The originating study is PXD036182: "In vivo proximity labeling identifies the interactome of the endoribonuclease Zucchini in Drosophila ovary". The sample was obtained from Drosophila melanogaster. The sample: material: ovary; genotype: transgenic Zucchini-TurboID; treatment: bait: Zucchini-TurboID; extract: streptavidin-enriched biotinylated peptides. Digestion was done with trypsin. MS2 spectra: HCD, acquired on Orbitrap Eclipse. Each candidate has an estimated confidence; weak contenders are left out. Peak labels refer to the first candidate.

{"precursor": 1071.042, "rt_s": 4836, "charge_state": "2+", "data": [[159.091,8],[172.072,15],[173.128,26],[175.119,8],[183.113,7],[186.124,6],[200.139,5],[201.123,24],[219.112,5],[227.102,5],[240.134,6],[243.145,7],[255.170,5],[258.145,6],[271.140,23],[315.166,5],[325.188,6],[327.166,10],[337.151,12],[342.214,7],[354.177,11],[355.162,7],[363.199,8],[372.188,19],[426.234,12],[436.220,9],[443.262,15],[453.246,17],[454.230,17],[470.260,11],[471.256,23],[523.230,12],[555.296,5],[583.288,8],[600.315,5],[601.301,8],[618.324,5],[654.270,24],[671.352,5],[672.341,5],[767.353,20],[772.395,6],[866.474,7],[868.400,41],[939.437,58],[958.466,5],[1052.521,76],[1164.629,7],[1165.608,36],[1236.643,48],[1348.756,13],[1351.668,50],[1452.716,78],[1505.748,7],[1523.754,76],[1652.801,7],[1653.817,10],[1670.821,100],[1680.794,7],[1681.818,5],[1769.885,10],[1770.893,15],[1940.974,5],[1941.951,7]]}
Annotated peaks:
175.119	y1
363.199	y3
523.230	y4
654.270	y5
767.353	y6
868.400	y7
939.437	y8
1052.521	y9
1165.608	y10
1236.643	y11
1351.668	y12
1452.716	y13
1523.754	y14
1670.821	y15
1769.885	y16
201.123	b2
258.145	b3
372.188	b4
471.256	b5
618.324	b6
1505.748	y14-18
1652.801	y15-18
183.113	b2-18
240.134	b3-18
354.177	b4-18
355.162	b4-17
453.246	b5-18
454.230	b5-17
600.315	b6-18
601.301	b6-17
671.352	b7-18
672.341	b7-17
772.395	b8-18
958.466	b10-18
173.128	a2
443.262	a5
172.072	internal GN
219.112	internal FA
271.140	internal VGN
1653.817	y15-18 M+1
1770.893	y16 M+1
Ranking:
  TVGNVFATDAILATIMC(cam)STR [very strong]
Mods: carbamidomethylation on C17 | Explained intensity: 85% | Cleavages seen: 17 of 19 | Residues whose order the peaks leave open: T1-V2, S18-T19